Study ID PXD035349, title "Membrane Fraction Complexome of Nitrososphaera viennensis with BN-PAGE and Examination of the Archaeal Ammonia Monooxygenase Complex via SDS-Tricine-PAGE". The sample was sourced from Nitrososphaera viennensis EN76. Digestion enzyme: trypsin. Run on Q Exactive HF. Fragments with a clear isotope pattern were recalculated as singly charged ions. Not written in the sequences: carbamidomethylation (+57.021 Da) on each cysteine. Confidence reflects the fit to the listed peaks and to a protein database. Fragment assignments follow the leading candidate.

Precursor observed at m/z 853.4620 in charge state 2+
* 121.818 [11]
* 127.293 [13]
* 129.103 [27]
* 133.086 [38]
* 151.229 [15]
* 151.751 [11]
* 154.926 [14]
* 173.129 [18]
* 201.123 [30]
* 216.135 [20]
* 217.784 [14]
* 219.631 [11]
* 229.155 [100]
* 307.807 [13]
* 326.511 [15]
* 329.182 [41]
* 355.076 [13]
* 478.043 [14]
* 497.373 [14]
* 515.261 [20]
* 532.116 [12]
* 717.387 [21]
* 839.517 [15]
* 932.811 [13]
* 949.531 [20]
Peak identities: 229.155 y2; 329.182 b3; 201.123 b2; 216.135 SK internal; 949.531 y9; 515.261 b4; 173.129 a2
Assignment: SLQWLEAFTSVSKPL
Match probability: 85%
Could also be: something unlisted 15%
Modifications: none | Chemical formula: C80H124N18O23 | Monoisotopic mass: 1704.9087 Da | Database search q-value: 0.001 | Precursor neutral mass: 1704.909 Da | Residues the ladder does not order: S1-L2, L5-E6, A7-K13, P14-L15